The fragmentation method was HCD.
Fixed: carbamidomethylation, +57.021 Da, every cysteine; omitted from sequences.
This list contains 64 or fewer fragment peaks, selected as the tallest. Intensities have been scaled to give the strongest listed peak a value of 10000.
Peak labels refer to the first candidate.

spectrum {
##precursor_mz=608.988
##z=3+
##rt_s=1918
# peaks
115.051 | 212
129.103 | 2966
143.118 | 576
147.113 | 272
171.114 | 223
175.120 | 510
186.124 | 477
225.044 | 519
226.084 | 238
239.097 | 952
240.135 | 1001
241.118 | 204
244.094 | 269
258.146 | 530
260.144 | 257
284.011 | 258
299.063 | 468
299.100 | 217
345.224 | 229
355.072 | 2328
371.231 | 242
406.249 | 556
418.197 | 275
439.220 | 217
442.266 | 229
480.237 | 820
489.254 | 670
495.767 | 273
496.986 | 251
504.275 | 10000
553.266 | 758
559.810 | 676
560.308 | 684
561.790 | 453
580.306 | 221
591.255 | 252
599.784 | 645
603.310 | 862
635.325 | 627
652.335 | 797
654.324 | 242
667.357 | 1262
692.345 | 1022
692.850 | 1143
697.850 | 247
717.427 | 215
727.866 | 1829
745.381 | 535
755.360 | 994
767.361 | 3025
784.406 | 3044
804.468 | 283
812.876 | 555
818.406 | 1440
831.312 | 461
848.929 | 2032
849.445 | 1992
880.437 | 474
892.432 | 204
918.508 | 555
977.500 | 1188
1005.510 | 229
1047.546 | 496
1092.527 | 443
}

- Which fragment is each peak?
  175.120 = y1 +R; 667.357 = y7; 504.275 = y10++ +PSR; 561.790 = y11++ +D; 635.325 = y12++ +F; 692.345 = y13++ +N; 727.866 = y14++ +A; 784.406 = y15++ +L; 848.929 = y16++ +E; 258.146 = b2 +KE; 371.231 = b3 +L; 442.266 = b4 +A; 818.406 = b7 +NFD; 495.767 = y10-NH3++; 240.135 = b2-H2O; 241.118 = b2-NH3; 745.381 = b14-NH3++; 603.310 = precursor-NH3+++; 692.850 = y13++ isotope

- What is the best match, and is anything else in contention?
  {"KELANFDPSRPGPPSGR": 0.99}

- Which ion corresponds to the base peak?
  At m/z 504.275 the ion is y10++, which denotes the last 10 residues (PSRPGPPSGR), charge 2+.

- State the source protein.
  Lipolysis-stimulated lipoprotein receptor (LSR, Q86X29), residues 410 to 426.